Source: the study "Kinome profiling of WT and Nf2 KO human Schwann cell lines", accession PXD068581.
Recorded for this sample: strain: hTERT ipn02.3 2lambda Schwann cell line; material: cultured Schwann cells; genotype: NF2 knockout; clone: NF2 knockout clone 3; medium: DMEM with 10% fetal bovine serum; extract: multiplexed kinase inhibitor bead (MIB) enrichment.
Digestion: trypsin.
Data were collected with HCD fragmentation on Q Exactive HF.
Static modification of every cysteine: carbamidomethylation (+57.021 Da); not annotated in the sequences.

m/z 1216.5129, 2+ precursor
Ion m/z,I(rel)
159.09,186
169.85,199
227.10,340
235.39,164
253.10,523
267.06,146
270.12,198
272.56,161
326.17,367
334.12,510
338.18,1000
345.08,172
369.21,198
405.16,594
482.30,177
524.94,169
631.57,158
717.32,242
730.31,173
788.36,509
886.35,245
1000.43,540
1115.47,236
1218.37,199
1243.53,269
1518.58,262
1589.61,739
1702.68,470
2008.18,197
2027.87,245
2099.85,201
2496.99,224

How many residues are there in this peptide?
A total of 20 residues.

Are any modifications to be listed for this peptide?
Yes. Mods: oxidation on M2.

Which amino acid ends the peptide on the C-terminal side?
Arginine [R].

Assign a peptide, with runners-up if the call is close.
WM[Oxidation]APEVIACDENPDATYDYR
Chance of being right: 98%

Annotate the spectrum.
y2 at 338.18 | y13 at 1589.61 | b3 at 405.16 | y8 at 1000.43 | b2 at 334.12 | y6 at 788.36 | y14 at 1702.68 | internal PEV at 326.17 | internal PE at 227.10 | y10 at 1243.53 | y12 at 1518.58 | y7-17 at 886.35 | y17 at 2027.87 | y5 at 717.32 | b2-64 at 270.12 | immonium W at 159.09

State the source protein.
Misshapen-like kinase 1 (MINK1, Q8N4C8), residues 194 to 213; it is shared, with other genes numbering 1.

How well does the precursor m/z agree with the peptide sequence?
Calc. m/z 1216.5121, error +0.7 ppm.

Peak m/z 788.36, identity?
At m/z 788.36: y6, corresponding to the last 6 residues (ATYDYR), charge 1+.